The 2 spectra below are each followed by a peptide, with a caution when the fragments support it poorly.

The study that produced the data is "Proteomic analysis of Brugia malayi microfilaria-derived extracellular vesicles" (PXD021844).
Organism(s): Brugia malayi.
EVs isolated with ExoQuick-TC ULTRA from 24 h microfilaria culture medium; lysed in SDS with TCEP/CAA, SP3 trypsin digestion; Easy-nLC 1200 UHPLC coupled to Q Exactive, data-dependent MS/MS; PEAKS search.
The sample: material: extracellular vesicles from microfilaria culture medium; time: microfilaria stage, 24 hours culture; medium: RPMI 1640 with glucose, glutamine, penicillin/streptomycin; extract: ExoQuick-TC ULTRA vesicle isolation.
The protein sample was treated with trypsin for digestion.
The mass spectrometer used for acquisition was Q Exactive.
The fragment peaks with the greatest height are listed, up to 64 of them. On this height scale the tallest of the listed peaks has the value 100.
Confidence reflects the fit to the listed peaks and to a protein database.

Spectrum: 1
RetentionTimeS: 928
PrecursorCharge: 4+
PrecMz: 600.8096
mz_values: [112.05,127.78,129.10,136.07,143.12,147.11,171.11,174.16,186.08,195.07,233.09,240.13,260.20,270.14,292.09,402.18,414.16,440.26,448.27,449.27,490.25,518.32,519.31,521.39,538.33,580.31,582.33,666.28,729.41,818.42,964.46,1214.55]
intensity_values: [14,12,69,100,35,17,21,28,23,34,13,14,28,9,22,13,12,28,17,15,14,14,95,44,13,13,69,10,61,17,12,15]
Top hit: KGPAAIQKN[Deamidated]YSPYYNTIDDLK
Probability correct: 0.70
Lower-ranked matches: KGPAAIQ[Deamidated]KNYSPYYNTIDDLK - 0.15
Ion assignments for the leading candidate: 129.10 y1-H2O | 136.07 imm Y | 147.11 y1 | 240.13 internal PAA | 260.20 y2 | 490.25 y4 | 538.33 b6 | 580.31 b11++ | 818.42 y7 | 964.46 y8-NH3

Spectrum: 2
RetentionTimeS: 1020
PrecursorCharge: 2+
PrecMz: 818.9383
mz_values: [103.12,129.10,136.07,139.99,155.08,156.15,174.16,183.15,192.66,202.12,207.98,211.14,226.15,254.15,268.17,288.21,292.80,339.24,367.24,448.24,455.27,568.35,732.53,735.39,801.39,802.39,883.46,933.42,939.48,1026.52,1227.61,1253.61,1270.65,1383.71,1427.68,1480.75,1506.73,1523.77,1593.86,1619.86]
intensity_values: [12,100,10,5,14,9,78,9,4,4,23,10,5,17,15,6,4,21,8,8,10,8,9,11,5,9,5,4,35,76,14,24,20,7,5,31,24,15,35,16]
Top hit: LPGVSRSGFSSISVSR picked at isotope +1
Probability correct: 0.75
Lower-ranked matches: none close
Ion assignments: 183.15 a2 | 211.14 b2 | 254.15 internal PGV | 268.17 b3 | 339.24 a4 | 367.24 b4 | 448.24 y4 | 735.39 y7 | 939.48 y9 | 1026.52 y10